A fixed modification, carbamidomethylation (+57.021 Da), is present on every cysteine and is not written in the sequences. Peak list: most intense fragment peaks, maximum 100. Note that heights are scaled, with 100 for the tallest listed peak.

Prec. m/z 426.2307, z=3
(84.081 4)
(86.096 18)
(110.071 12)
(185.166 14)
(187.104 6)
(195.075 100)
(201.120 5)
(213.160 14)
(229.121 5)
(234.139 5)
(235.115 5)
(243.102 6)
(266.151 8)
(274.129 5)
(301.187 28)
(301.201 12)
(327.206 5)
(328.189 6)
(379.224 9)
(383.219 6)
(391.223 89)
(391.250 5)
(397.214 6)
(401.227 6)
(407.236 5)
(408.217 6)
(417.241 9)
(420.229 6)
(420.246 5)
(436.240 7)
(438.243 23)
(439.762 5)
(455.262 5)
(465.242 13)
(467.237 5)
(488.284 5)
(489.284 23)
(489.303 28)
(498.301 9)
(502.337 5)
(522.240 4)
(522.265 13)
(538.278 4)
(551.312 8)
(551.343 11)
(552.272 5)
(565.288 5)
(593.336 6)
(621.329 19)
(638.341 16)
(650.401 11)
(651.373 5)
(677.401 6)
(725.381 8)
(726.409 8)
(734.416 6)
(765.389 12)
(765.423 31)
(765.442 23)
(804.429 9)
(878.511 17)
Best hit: IVNQPSSLFGSK
Assignment confidence: 99%
Alternatives: none found
Monoisotopic mass: 1275.6823 Da
Error: -9.4 ppm
Protein: E3 ubiquitin-protein ligase HUWE1 (HUWE1, Q7Z6Z7)
Protein positions: 2256-2267
Observed mass: 1275.670 Da
Order not shown by the fragments: I1-V2, F9-K12
Matched peaks:
K-17 immonium: 84.08
L/I immonium: 86.10
a2: 185.17
b2: 213.16
b3: 327.21
parent-18^3: 420.23
y4: 438.24
b4: 455.26
y9-17^2: 467.24
y5: 551.31
b6-18: 621.33
y6: 638.34
y7: 725.38
y8-18: 804.43

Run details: Sample from Homo sapiens. Conditions of this sample: strain: 201B7 induced pluripotent stem cell line (passage 32); material: cell lysate tryptic digest. Digestion of the proteins employed trypsin. Recorded on TripleTOF 5600.